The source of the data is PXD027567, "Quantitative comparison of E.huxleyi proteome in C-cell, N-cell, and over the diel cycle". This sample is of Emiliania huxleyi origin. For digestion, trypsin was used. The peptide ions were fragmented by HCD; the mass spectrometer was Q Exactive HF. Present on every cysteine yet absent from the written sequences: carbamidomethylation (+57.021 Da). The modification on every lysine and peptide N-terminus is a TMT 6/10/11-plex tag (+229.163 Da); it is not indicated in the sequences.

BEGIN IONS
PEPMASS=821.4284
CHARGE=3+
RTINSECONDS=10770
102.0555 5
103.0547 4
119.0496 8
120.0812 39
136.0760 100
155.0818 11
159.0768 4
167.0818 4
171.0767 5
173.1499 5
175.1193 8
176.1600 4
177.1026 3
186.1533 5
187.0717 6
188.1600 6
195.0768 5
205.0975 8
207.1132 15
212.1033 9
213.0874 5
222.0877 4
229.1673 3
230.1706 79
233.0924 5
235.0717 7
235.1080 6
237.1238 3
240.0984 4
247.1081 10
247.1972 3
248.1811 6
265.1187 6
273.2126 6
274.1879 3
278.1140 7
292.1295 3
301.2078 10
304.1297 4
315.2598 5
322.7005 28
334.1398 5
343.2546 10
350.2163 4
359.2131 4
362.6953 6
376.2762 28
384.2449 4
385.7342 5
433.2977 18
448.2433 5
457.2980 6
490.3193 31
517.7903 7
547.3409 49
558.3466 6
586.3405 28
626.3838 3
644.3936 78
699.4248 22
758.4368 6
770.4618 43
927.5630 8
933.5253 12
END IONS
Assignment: INELAYTSSFGEYNPGGGK (confidence 99%)
Modifications: only the fixed ones
Chemical formula: C105[13C]8H170N24[15N]2O35
Precursor error: +4.2 ppm
Intensity explained: 81%
Bonds covered: 12 of 18
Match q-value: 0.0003
Source protein: Uncharacterized protein (EHUX00137_LOCUS5654, A0A7S3W1M0)
Location: 171-189
Observed mass: 2461.263 Da
Peak labels:
ion	m/z
y1	376.2762
y2	433.2977
y3	490.3193
y4	547.3409
y5	644.3936
y5 2+	322.7005
y6	758.4368
b1	343.2546
b2	457.2980
b3	586.3405
b4	699.4248
b5	770.4618
b6	933.5253
a1	315.2598
a3	558.3466
int PG	155.0818
int GE-CO	159.0768
int FG-CO	177.1026
int GE	187.0717
int FG	205.0975
int AY-CO	207.1132
int NP	212.1033
int AY	235.1080
int YT-CO	237.1238
int YT-H2O	247.1081
int YT	265.1187
int YN	278.1140
int SFG	292.1295
int FGE	334.1398
imm E	102.0555
imm F	120.0812
imm Y	136.0760
intact tag	230.1706